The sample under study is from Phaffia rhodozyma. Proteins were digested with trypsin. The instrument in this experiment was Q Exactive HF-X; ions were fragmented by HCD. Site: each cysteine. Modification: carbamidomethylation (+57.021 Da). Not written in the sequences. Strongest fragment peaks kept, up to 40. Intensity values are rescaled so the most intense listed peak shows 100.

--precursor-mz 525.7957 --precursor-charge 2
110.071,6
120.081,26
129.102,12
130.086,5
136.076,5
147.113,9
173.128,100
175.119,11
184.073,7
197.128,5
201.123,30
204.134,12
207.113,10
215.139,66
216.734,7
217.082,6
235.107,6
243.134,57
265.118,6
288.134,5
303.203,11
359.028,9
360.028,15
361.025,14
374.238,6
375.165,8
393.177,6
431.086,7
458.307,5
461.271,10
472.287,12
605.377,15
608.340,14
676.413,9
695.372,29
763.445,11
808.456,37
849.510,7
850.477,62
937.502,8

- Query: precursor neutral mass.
  Applying (m/z − 1.00728) × 2 yields 1049.577 Da.

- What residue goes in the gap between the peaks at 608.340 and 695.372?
  Peak-to-peak difference 87.032; matches serine (S), residue mass 87.032.

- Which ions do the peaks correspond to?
  173.13	LS-CO internal
215.14	a2
243.13	b2
808.46	y8
201.12	LS internal
695.37	y7
120.08	imm(F)
608.34	y6
204.13	y2
129.10	y1-H2O
303.20	y3
207.11	SF-CO internal
461.27	y5
147.11	y1
937.50	y9
235.11	SF internal
393.18	SFSA internal
374.24	y4
130.09	y1-NH3

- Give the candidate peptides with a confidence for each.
  LELSFSAVGK
Chance of being right: 99%

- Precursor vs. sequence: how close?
  The deviation from the calculated m/z of 525.7951 is +1.1 ppm.

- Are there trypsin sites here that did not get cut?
  There are none.

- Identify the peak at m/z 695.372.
  m/z 695.372 represents y7, namely the last 7 residues (SFSAVGK), charge 1+.

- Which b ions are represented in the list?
  b2.